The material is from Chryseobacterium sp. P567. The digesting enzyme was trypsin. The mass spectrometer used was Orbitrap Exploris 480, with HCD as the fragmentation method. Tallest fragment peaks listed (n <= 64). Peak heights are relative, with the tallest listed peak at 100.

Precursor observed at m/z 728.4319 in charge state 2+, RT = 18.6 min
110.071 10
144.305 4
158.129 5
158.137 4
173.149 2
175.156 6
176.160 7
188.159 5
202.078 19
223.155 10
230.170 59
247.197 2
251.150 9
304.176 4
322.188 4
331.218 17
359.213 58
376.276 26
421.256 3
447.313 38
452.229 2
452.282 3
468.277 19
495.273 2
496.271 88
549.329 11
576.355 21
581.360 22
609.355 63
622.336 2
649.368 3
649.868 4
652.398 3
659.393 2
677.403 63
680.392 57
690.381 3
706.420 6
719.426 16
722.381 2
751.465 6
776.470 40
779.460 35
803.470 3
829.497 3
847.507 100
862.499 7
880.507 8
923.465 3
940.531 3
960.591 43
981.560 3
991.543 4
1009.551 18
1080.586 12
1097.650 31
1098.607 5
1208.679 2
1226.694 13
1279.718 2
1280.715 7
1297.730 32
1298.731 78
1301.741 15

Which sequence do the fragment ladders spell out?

Precursor m/z 728.4319, charge 2+, neutral mass 1454.849 Da.

y series, read from the C-terminus, starting from water plus a proton (19.018):
y1 376.276: +357.258 = K(+229.16)
y2 447.313: +71.037 = A
y3 576.355: +129.042 = E
y4 677.403: +101.048 = T
y5 776.470: +99.067 = V
y6 847.507: +71.037 = A
y7 960.591: +113.084 = L/I
y8 1097.650: +137.059 = H
The gap from the last y ion to the whole peptide (MH+) is 358.21, which corresponds to E with the terminal +229.16

In the b series, reading runs from the N-terminus and begins at a proton (1.007):
b1 359.213: +358.206 = E with the terminal +229.16
b2 496.271: +137.058 = H
b3 609.355: +113.084 = L/I
b4 680.392: +71.037 = A
b5 779.460: +99.068 = V
b6 880.507: +101.047 = T
b7 1009.551: +129.044 = E
b8 1080.586: +71.035 = A
Taking water and the last b ion from MH+ leaves 357.26 = K(+229.16)

We match the spectrum to [TMT6plex]-EHIAVTEAK[TMT6plex], calculated mass 1454.850 Da. These steps cannot tell L from I.

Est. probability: 0.99
Annotation: 110.071 [imm H]; 223.155 [internal HI-CO]; 230.170 [intact tag]; 251.150 [internal HI]; 322.188 [internal HIA]; 331.218 [a1]; 359.213 [b1]; 376.276 [y1]; 421.256 [internal HIAV]; 447.313 [y2]; 468.277 [a2]; 496.271 [b2]; 549.329 [y8(2+)]; 576.355 [y3]; 581.360 [a3]; 609.355 [b3]; 652.398 [a4]; 659.393 [y4-H2O]; 677.403 [y4]; 680.392 [b4]; 719.426 [parent-H2O(2+)]; 751.465 [a5]; 776.470 [y5]; 779.460 [b5]; 829.497 [y6-H2O]; 847.507 [y6]; 862.499 [b6-H2O]; 880.507 [b6]; 960.591 [y7]; 981.560 [a7]; 991.543 [b7-H2O]; 1009.551 [b7]; 1080.586 [b8]; 1097.650 [y8]